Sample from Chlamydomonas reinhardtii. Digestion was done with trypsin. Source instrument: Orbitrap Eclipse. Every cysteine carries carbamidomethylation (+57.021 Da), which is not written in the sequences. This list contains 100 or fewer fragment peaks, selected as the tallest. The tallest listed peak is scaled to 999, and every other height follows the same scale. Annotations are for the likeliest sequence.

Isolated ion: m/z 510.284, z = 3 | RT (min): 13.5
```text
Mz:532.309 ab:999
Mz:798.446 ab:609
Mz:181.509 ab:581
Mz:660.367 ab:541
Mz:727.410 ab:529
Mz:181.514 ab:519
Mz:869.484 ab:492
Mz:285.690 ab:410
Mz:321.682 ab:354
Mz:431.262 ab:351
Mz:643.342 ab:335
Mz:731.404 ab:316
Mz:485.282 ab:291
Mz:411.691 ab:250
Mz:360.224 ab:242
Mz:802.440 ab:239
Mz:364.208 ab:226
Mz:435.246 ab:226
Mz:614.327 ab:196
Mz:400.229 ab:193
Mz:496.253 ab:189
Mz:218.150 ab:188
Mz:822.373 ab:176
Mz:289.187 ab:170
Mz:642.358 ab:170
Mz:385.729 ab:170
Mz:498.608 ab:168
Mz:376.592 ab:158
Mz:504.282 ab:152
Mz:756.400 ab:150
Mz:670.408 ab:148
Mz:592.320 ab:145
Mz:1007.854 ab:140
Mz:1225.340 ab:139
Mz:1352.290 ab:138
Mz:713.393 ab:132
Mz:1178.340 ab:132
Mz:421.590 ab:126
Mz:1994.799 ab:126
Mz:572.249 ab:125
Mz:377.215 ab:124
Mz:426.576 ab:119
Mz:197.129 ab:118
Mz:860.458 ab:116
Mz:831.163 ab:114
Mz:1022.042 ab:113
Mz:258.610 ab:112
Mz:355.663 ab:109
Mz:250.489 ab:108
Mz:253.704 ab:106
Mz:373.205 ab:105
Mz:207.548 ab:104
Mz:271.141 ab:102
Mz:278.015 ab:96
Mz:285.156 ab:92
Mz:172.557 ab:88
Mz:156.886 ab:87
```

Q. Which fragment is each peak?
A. y2 (218.150), internal AAQ (271.141), internal AAAA (285.156), y3 (289.187), y7-H2O 2+ (321.682), y4 (360.224), b6 2+ (364.208), y5 (431.262), b8 2+ (435.246), b4 (485.282), precursor-H2O 3+ (504.282), y6 (532.309), y7-H2O (642.358), y7-NH3 (643.342), y7 (660.367), y8-H2O (713.393), b6 (727.410), y8 (731.404), b7 (798.446), y9 (802.440), b8 (869.484)

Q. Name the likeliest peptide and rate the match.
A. LSRQLEAAQTAAAAK (98%)

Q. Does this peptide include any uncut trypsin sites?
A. The peptide has 1, after R3.

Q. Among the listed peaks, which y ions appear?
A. y2, y3, y4, y5, y6, y7, y8 and y9.

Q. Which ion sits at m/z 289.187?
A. At m/z 289.187 the ion is y3, which denotes the last 3 residues (AAK), charge 1+.

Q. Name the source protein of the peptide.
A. Uncharacterized protein (CHLRE_12g531800v5, A8IVW2), residues 334 to 348.